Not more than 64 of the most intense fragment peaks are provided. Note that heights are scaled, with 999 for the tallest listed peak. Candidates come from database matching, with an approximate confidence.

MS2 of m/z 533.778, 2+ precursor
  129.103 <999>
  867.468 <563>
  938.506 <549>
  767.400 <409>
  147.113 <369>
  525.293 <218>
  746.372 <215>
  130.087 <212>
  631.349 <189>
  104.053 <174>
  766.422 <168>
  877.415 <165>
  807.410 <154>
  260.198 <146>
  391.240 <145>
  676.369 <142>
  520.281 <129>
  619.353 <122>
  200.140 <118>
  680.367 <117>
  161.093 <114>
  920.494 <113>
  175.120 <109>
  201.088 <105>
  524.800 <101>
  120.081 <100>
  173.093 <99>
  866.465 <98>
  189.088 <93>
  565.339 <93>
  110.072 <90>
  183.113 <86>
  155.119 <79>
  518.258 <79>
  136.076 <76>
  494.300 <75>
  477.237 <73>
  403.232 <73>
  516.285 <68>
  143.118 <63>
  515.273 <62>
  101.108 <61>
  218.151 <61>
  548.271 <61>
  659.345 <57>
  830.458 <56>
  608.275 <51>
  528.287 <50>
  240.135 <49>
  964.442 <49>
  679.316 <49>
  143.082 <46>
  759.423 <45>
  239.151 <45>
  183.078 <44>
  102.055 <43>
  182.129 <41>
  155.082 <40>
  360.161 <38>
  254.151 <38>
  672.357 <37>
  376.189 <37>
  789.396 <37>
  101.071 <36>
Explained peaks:
ion	m/z
y1 +K	147.113
y2 +L	260.198
y4 +SF	494.300
y5 +A	565.339
y6 +D	680.367
y7 +S	767.400
y8 +V	866.465
b2 +EA	201.088
y1-H2O	129.103
y1-NH3	130.087
b2-H2O	183.078
a1	102.055
a2	173.093
imm. K	101.108
imm. F	120.081
Proposed peptides:
* EAVSDASFLK, probability 0.99
Modifications: none; Matched intensity: 36%; Bonds covered: 7 of 9; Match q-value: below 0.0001; Protein: Indolepyruvate oxidoreductase subunit IorA (iorA2, Q6LZB6); Protein's organism: Methanococcus maripaludis; Observed mass: 1065.541 Da; Order taken from the database: E1-A2, S7-F8
Probable second peptide in the scan: KATFVEMLK (2+), giving b2 200.140, y3 391.240, y4 520.281, y5 619.353, b6 676.369, y6 766.422, b7 807.410, y7 867.468, b8 920.494, y8 938.506

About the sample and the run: The study covers Nitratidesulfovibrio vulgaris str. Hildenborough and Methanococcus maripaludis S2. Sample conditions: material: whole cells; medium: CCMA medium, anaerobic, 37 °C; time: stationary phase. Enzyme used for proteolysis: trypsin. Instrument used: Orbitrap Exploris 480. Fragmentation used: HCD.